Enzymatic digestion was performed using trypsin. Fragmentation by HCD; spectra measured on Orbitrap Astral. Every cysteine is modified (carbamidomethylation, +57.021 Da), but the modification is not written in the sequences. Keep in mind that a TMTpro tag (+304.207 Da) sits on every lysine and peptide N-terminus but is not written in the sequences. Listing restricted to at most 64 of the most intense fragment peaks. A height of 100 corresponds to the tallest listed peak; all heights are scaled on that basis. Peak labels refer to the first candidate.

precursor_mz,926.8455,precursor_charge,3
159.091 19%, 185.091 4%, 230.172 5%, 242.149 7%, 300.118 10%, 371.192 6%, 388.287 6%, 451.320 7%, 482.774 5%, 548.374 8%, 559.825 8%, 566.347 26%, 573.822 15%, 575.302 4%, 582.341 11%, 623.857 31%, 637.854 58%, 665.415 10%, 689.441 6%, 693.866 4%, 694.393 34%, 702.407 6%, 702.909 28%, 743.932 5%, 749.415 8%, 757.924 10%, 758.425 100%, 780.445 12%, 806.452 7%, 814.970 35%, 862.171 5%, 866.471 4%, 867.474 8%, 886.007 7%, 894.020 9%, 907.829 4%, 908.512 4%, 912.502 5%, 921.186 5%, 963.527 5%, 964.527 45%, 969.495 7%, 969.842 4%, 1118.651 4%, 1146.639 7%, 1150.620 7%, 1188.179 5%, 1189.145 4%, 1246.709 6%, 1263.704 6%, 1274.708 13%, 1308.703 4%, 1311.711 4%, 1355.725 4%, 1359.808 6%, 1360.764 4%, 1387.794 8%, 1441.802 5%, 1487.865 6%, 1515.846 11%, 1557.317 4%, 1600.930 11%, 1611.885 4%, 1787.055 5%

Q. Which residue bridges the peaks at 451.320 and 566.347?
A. The match is aspartate (D): gap 115.027, residue mass 115.027.

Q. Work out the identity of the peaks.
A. imm. W at 159.091 | internal PS at 185.091 | internal QL at 242.149 | internal PSD at 300.118 | y1 at 451.320 | y6++ at 482.774 | y2 at 566.347 | b7++ at 573.822 | b8++ at 637.854 | y3 at 665.415 | b9++ at 694.393 | b10-H2O++ at 749.415 | b10++ at 758.425 | y4 at 780.445 | b11-NH3++ at 806.452 | b11++ at 814.970 | y5 at 867.474 | precursor-NH3+++ at 921.186 | y6 at 964.527 | a7 at 1118.651 | b7 at 1146.639 | y7 at 1150.620 | a8 at 1246.709 | y8 at 1263.704 | b8 at 1274.708 | b9 at 1387.794 | b10 at 1515.846 | b11-NH3 at 1611.885

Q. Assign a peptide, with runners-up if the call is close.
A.
1. RVELSEQQLQLWPSDVDK: high

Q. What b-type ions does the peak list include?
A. b7, b8, b9, b10 and b11.

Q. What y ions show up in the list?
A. y1, y2, y3, y4, y5, y6, y7 and y8.

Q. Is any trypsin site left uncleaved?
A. 1, on the C-terminal side of R1.